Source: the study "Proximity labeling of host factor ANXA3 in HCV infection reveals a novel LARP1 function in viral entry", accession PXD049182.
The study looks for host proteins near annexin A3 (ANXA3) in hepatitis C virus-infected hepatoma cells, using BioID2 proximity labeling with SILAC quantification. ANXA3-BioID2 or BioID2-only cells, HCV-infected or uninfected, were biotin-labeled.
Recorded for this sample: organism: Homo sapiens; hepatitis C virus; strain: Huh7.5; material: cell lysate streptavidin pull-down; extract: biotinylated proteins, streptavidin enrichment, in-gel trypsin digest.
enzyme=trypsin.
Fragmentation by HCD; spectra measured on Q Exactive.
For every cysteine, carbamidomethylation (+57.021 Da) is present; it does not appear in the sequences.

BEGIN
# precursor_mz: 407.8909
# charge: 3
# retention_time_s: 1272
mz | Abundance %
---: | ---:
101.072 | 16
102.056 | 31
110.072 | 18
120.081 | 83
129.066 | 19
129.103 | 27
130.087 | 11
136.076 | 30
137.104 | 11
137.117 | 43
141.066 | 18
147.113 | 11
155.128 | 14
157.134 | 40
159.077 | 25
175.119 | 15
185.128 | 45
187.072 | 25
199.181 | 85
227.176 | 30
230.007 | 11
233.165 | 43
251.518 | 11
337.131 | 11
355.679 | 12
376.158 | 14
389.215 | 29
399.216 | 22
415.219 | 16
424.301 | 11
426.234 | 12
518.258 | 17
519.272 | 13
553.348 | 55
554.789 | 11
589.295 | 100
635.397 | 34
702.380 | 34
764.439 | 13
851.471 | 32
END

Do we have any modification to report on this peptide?
Yes; a heavy SILAC label on R10 and a heavy SILAC label on K11.

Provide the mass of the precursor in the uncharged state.
Neutral mass: 1220.651 Da; formula: (m/z − 1.00728) × 3.

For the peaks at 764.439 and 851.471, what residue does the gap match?
Measured gap 87.032 versus residue mass 87.032: a match to serine (S).

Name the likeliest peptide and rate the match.
1. LAGESESNLR[+10.0083]K[+8.0142] (confidence 99%)

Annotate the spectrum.
155.13 is y1, 635.40 is y5, 764.44 is y6, 851.47 is y7, 426.23 is y7++, 519.27 is y9++, 554.79 is y10++, 185.13 is b2, 137.12 is y1-H2O, 157.13 is a2, 102.06 is immonium E

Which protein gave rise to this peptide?
Transitional endoplasmic reticulum ATPase (VCP, P55072, Homo sapiens), residues 278 to 288.

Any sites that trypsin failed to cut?
Zero missed sites.

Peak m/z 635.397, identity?
Ion y5 is the peak at m/z 635.397: the last 5 residues (SNLRK), charge 1+.